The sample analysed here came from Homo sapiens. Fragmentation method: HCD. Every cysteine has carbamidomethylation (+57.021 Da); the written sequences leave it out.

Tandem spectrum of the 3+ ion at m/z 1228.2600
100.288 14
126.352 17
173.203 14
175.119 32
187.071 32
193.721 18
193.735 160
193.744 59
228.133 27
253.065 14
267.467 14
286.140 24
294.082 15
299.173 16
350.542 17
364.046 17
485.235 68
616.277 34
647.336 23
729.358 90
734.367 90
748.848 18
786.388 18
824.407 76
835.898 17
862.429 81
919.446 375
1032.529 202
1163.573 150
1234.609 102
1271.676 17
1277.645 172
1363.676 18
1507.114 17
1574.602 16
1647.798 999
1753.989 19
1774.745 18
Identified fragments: y1 = 175.119; y5 = 647.336; y6 = 734.367; y7 = 862.429; y8 = 919.446; y9 = 1032.529; y10 = 1163.573; y11 = 1234.609; y15 = 1647.798; y15^2 = 824.407; internal AD = 187.071; internal VQ = 228.133; internal GEV = 286.140; internal VQA = 299.173
ID: RLGADM[Oxidation]EDVCGRLVQYRGEVQAMLGQSTEELR (90%)
Error: -2.2 ppm
Intensity explained: 72%
From protein: Apolipoprotein E (APOE, P02649)
Position in protein: 121-152
Measured neutral mass: 3681.758 Da